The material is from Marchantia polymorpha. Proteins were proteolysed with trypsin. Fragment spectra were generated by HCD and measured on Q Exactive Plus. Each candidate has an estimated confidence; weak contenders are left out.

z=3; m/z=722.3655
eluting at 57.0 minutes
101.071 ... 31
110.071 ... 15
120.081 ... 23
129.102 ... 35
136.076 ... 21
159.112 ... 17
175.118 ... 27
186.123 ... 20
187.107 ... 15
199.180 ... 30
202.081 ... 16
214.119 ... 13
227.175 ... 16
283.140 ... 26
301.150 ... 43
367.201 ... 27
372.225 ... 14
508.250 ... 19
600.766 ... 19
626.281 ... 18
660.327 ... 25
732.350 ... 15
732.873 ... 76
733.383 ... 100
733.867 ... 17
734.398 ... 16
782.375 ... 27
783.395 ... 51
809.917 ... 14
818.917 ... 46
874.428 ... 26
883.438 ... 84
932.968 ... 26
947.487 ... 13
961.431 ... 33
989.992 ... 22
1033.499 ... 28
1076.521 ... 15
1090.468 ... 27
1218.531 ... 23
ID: VSNVEATPYKEDVPKGFER
P(correct): 99%
Calculated monoisotopic mass: 2164.0800 Da; Error: -2.5 ppm; Bond coverage: 12 of 18; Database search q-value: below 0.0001; From protein: acylphosphatase (AXG93_424s1020, A0A176WBP9); Location: 172-190; Order not fixed by the main ion series: P8-K10, D12-V13, P14-K15, G16-E18
Marked peaks: 175.118: y1+ | 508.250: y4+ | 367.201: y6++ | 947.487: y8+ | 1076.521: y9+ | 732.873: y12++ | 783.395: y13++ | 818.917: y14++ | 883.438: y15++ | 932.968: y16++ | 989.992: y17++ | 660.327: y17+++ | 1033.499: y18++ | 187.107: b2+ | 301.150: b3+ | 809.917: y14-H2O++ | 874.428: y15-H2O++ | 283.140: b3-H2O+ | 159.112: a2+ | 186.123: int KG | 202.081: int SN | 214.119: int NV | 732.350: int PYKEDV | 120.081: immonium F | 136.076: immonium Y